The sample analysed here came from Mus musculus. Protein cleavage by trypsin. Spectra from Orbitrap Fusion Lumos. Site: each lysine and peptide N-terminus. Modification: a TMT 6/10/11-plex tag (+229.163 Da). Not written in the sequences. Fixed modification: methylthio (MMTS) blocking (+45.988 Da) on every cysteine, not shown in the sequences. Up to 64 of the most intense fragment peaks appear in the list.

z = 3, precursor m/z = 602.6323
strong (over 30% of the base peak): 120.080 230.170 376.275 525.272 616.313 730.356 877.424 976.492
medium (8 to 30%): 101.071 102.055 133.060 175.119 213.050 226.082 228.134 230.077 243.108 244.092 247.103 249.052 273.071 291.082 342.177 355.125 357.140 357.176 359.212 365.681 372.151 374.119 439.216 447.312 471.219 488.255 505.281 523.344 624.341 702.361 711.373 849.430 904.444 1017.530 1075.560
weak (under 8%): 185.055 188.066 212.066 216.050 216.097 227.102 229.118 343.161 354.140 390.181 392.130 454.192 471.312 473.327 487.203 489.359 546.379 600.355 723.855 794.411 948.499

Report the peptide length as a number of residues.
Its length is 13 residues.

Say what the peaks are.
y1 +N 133.060, y2 +N 247.103, b1 +E 359.212, b2 +E 488.255, b3 +Q 616.313, b4 +N 730.356, b5 +F 877.424, b6 +V 976.492, b7 +V 1075.560, y2-17 230.077, y3-18 342.177, y3-17 343.161, y4-18 471.219, a4 702.361, a5 849.430, a6 948.499, internal-NE-28 216.097, internal-NE-18 226.082, internal-VQ 228.134, internal-QN 243.108, internal-NE 244.092, internal-EQN-18 354.140, internal-NEI 357.176, internal-EQN 372.151, imm(Q) 101.071, imm(E) 102.055, imm(F) 120.080, tag ion 230.170

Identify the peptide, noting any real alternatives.
EEQNFVVQNEINN, very high, 99%